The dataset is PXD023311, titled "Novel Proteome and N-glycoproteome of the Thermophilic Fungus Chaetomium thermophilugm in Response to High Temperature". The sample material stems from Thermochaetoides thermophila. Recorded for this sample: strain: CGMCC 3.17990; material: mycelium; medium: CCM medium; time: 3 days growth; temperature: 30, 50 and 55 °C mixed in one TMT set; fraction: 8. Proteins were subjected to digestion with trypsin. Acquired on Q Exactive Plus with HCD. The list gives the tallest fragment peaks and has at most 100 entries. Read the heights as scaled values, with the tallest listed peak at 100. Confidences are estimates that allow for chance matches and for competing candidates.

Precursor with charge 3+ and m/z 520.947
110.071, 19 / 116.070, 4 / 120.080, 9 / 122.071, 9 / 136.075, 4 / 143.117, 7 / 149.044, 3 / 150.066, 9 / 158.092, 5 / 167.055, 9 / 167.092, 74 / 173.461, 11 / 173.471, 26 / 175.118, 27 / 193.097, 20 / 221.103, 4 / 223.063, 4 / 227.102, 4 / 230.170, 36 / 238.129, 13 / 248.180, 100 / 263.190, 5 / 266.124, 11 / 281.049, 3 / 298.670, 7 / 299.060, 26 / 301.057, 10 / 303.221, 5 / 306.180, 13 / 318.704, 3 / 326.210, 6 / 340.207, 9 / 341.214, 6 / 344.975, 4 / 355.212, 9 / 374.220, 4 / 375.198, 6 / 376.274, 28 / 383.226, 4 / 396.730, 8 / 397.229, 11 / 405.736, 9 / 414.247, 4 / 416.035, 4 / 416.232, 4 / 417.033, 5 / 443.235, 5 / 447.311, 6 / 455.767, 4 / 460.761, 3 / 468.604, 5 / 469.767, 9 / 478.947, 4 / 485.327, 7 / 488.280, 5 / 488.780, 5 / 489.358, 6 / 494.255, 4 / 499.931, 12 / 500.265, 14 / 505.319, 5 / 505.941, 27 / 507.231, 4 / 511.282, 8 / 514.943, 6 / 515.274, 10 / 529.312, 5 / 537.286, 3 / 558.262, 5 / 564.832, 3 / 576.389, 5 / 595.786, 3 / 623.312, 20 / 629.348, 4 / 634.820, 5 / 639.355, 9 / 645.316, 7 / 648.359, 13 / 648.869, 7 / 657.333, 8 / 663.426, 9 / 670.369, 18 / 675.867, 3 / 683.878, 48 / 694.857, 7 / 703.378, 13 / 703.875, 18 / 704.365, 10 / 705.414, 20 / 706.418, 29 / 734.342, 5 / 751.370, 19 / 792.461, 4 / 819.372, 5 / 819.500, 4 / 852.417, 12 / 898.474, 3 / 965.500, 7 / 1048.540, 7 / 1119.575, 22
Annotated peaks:
175.118  y(1) +R
375.198  y(3) +AE
623.312  y(5) +TF
751.370  y(6) +Q
852.417  y(7) +T
965.500  y(8) +L
298.670  b(3) 2+ +[TMT6plex]-H[Carbamidomethyl]AT
355.212  b(4) 2+ +L
405.736  b(5) 2+ +T
469.767  b(6) 2+ +Q
158.092  y(1)-NH3
734.342  y(6)-NH3
1048.540  y(9)-H2O
1119.575  y(10)-H2O
792.461  b(5)-H2O
396.730  b(5)-H2O 2+
460.761  b(6)-H2O 2+
511.282  b(7)-H2O 2+
514.943  precursor-H2O 3+
515.274  precursor-NH3 3+
110.071  immonium H
120.080  immonium F
230.170  whole tag
Ranking:
* [TMT6plex]-H[Carbamidomethyl]ATLTQTFAER	75%